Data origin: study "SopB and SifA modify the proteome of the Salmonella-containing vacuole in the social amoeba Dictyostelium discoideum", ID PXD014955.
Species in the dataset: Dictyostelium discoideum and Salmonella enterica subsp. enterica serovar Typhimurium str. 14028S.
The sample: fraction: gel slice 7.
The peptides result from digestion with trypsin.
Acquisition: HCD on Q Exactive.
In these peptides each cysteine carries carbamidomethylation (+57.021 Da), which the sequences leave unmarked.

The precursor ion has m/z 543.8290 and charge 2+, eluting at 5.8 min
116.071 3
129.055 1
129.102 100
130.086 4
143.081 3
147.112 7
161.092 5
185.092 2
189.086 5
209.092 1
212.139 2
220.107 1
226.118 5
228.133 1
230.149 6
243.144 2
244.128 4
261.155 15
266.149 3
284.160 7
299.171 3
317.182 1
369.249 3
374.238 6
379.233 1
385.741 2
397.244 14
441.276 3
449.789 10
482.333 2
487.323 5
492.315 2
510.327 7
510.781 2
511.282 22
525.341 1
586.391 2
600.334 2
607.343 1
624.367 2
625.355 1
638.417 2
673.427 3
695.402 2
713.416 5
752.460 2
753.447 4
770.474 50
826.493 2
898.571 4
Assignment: STKPSVLINK (confidence 99%)
PTMs: none | Theoretical neutral mass: 1085.6445 Da | Cleavages seen: 8 of 9 | Source protein: Succinate--CoA ligase [ADP/GDP-forming] subunit alpha, mitochondrial (scsA, P36967) | Residues: 17-26 | Species: Dictyostelium discoideum | Observed mass: 1085.643 Da | Termini: one end was not made by the enzyme | Order not shown by the fragments: S1-T2
Identified fragments:
- 129.102: y1-H2O
- 770.474: y7
- 261.155: y2
- 397.244: int. PSVL
- 449.789: y8++
- 510.327: int. PSVLI
- 284.160: int. PSV
- 147.112: y1
- 374.238: y3
- 230.149: int. TK
- 161.092: a2
- 189.086: b2
- 713.416: b7
- 487.323: y4
- 898.571: y8
- 753.447: y7-NH3
- 130.086: y1-NH3
- 244.128: y2-NH3
- 673.427: y6
- 299.171: b3-H2O
- 266.149: int. PSV-H2O
- 441.276: y8-NH3++
- 624.367: int. PSVLIN
- 385.741: y7++
- 600.334: b6
- 586.391: y5
- 212.139: int. TK-H2O
- 752.460: y7-H2O
- 185.092: int. PS
- 243.144: y2-H2O
- 695.402: b7-H2O
- 317.182: b3
- 228.133: int. IN